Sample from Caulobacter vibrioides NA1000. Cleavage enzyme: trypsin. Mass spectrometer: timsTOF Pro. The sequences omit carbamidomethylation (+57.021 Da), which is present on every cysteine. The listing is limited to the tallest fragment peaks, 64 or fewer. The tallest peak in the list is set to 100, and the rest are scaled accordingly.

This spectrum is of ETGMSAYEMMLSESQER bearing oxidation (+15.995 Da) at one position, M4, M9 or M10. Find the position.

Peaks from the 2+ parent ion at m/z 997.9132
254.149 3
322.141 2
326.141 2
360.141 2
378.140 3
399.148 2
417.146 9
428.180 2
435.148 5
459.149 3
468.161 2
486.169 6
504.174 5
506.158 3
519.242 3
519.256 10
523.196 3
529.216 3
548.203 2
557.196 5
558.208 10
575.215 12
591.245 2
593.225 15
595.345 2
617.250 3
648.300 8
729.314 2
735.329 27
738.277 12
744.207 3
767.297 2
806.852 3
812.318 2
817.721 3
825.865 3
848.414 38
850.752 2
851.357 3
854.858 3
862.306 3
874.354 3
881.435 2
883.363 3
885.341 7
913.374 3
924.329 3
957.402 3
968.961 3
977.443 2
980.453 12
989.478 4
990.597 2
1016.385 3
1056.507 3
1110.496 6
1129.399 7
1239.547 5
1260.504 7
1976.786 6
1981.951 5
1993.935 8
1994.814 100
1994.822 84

Evidence: b6 at 593.225, b8 at 885.341 and y9 at 1110.496. Fits M4. Does not fit M9. Fits M4, not M10: b6 at 593.225, b8 at 885.341 and y9 at 1110.496. Site assignment: M4 (ETGM(ox)SAYEMMLSESQER).

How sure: 99%
Assigned peaks: 519.256: y4, 648.300: y5, 735.329: y6, 848.414: y7, 1110.496: y9, 1239.547: y10, 435.148: b4, 593.225: b6, 885.341: b8, 1016.385: b9, 1260.504: b11, 874.354: y15-NH3^2, 417.146: b4-H2O, 504.174: b5-H2O, 575.215: b6-H2O, 738.277: b7-H2O, 1129.399: b10-H2O, 1994.822: precursor, 322.141: int(SAY)